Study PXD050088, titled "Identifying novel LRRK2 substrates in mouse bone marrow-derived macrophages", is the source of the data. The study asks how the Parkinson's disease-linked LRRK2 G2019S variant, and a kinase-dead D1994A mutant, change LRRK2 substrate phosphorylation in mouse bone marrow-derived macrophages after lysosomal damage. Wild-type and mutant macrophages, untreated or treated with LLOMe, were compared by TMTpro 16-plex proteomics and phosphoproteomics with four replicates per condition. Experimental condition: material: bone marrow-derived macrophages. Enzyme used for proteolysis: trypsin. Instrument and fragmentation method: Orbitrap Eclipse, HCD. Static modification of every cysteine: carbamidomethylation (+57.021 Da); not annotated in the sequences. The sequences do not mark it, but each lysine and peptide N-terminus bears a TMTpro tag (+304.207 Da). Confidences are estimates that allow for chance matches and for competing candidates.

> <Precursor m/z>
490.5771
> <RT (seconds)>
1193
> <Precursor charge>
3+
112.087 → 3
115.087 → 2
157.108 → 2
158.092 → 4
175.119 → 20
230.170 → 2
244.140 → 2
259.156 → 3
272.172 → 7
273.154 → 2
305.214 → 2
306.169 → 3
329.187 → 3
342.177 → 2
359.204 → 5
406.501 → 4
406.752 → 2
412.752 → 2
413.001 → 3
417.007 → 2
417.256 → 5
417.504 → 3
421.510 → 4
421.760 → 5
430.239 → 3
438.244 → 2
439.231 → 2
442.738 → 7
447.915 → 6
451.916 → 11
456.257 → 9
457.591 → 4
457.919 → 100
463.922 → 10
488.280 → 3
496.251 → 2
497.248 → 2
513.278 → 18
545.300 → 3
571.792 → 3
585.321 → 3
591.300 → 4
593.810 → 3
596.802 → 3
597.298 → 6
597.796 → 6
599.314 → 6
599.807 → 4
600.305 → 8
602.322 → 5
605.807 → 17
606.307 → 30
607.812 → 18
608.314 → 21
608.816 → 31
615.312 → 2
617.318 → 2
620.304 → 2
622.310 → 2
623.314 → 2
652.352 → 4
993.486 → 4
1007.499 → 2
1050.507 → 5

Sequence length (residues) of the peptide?
It has 12 residues.

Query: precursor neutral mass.
1468.709 Da, calculated as (m/z − 1.00728) × 3.

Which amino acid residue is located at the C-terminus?
It is arginine (R).

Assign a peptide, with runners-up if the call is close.
GGS[Phospho]GGTRGPPSR
Chance of being right: 99%
Also possible: none

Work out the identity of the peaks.
112.087: immonium R-NH3; 157.108: y1-H2O; 158.092: y1-NH3; 175.119: y1; 244.140: y2-H2O; 305.214: cleaved tag; 342.177: y3-NH3; 359.204: y3; 430.239: b7-H3PO4^2; 438.244: y4-H2O; 439.231: y4-NH3; 442.738: y9^2; 456.257: y4; 457.919: precursor-H3PO4^3; 488.280: b3-H3PO4; 496.251: y5-NH3; 513.278: y5; 545.300: b4-H3PO4; 599.314: b11-H3PO4^2; 602.322: b5-H3PO4; 652.352: y6-NH3